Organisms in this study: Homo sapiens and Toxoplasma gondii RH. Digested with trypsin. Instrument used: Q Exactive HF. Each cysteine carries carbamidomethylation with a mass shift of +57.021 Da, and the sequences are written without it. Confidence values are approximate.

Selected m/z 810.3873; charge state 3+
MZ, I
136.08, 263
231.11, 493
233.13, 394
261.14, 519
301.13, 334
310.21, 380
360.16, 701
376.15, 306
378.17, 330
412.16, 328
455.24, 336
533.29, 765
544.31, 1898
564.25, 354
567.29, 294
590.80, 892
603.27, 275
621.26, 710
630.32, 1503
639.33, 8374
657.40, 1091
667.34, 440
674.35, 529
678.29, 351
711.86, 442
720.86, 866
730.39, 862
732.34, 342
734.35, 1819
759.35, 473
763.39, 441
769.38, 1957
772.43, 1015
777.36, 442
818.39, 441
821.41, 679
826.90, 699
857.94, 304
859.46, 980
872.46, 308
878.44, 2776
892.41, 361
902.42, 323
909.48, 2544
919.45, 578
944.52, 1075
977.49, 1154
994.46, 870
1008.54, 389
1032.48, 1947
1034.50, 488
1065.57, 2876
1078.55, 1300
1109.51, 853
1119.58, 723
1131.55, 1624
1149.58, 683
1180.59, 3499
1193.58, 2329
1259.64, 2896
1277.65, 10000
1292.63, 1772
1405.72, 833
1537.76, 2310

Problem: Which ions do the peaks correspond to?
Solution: 136.08 imm(Y), 231.11 b2-H2O, 301.13 int WN, 360.16 b3-H2O, 376.15 int DPY, 378.17 b3, 455.24 y8^2, 533.29 y10^2, 544.31 y5, 564.25 b4, 590.80 y11^2, 621.26 int PN[Deamidated]GVHD, 630.32 y12-H2O^2, 639.33 y12^2, 657.40 y6, 678.29 b5, 711.86 y13-H2O^2, 720.86 y13^2, 759.35 b6-H2O, 769.38 y14^2, 772.43 y7, 777.36 b6, 818.39 y15-NH3^2, 826.90 y15^2, 909.48 y8, 1008.54 y9, 1065.57 y10, 1180.59 y11, 1259.64 y12-H2O, 1277.65 y12, 1537.76 y14

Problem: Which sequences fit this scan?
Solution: FTEWNVDPYPN[Deamidated]GVHDLPSNVK - 0.99